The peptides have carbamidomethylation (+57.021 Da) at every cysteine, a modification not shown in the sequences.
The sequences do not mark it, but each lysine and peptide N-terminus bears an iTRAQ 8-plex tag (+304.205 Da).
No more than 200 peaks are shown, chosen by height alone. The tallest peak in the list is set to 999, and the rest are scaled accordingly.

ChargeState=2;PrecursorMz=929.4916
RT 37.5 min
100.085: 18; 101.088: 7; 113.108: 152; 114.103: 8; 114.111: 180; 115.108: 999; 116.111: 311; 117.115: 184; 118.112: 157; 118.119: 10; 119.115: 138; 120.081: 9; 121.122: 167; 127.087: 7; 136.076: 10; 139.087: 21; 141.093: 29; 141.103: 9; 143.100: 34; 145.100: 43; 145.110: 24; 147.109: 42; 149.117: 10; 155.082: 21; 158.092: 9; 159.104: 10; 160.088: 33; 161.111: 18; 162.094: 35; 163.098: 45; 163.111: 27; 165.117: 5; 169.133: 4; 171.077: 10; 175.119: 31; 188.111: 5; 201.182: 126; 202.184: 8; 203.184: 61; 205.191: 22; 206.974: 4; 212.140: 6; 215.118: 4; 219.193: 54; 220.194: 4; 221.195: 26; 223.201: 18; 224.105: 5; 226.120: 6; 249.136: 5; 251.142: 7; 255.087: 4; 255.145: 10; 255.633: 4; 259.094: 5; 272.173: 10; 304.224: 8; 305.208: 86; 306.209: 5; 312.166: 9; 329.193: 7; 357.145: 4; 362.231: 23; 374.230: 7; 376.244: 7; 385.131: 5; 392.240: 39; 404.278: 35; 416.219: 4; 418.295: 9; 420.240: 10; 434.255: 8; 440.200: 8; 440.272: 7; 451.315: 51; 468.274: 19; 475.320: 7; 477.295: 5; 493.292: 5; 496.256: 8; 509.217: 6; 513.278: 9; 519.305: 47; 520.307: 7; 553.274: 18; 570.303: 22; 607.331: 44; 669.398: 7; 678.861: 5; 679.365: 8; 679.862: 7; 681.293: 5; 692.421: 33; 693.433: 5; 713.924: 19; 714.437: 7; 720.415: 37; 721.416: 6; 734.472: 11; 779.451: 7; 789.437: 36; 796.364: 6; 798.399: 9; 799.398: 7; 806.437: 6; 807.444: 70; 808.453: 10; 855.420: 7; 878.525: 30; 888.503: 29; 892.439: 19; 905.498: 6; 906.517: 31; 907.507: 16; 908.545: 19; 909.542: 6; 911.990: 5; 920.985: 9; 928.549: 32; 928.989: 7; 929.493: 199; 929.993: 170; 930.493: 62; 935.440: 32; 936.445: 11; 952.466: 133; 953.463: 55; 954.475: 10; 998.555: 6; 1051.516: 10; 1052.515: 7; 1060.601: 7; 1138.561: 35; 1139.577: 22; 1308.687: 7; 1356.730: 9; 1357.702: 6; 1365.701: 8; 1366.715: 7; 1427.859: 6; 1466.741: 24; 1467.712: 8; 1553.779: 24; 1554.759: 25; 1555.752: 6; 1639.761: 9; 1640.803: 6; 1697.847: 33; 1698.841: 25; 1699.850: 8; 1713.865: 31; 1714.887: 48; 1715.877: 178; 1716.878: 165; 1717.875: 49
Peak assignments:
- 175.12: y(1) +R
- 272.17: y(2) +P
- 329.19: y(3) +G
- 416.22: y(4) +S
- 513.28: y(5) +P
- 570.30: y(6) +G
- 798.40: y(8) +PM
- 855.42: y(9) +G
- 952.47: y(10) +P
- 1051.52: y(11) +V
- 1138.56: y(12) +S
- 1308.69: y(14) +GI
- 1365.70: y(15) +G
- 1466.74: y(16) +T
- 392.24: b(1) +S
- 493.29: b(2) +T
- 607.33: b(4) +GG
- 720.42: b(5) +I
- 807.44: b(6) +S
- 906.52: b(7) +V
- 1060.60: b(9) +PG
- 158.09: y(1)-NH3
- 255.15: y(2)-NH3
- 312.17: y(3)-NH3
- 496.26: y(5)-NH3
- 553.27: y(6)-NH3
- 935.44: y(10)-NH3
- 789.44: b(6)-H2O
- 888.50: b(7)-H2O
- 692.42: a(5)
- 779.45: a(6)
- 878.53: a(7)
- 920.99: prec-NH3++
- 929.49: prec++
- 113.11: tag reporter
- 114.10: tag reporter
- 114.11: tag reporter
- 115.11: tag reporter
- 116.11: tag reporter
- 117.12: tag reporter
- 118.11: tag reporter
- 118.12: tag reporter
- 119.12: tag reporter
- 121.12: tag reporter
- 721.42: b(5) M+1
- 799.40: y(8) M+1
- 808.45: b(6) M+1
- 929.99: prec++ M+1
- 930.49: prec++ M+2
- 936.45: y(10)-NH3 M+1
- 953.46: y(10) M+1
- 1052.52: y(11) M+1
- 1366.72: y(15) M+1
Suggested sequence: STGGISVPGPMGPSGPR
Match confidence: 99%
PTMs: only the fixed ones
Elemental formula: C72[13C]7H132N23[15N]O25S
Theoretical neutral mass: 1856.9721 Da
Mass error: -1.9 ppm
Explained intensity: 64%
Bonds covered: 15 of 16
Protein match: Collagen alpha-1(I) chain (COL1A1, P02452)
Protein's organism: Homo sapiens
Neutral mass: 1856.969 Da
Residues whose order the peaks leave open: P10-M11

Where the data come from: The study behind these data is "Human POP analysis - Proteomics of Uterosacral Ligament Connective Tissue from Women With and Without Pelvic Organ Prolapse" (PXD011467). In terms of species, the sample is from Homo sapiens. The study looks for proteins that differ in uterosacral ligament connective tissue between women with pelvic organ prolapse and control women. Tissue from four prolapse patients and four controls was labelled with iTRAQ, and the labelled samples were pooled and analysed together; candidates were checked by western blot. The sample: material: uterosacral ligament connective tissue. For digestion, trypsin was used. Spectrometer: Q Exactive.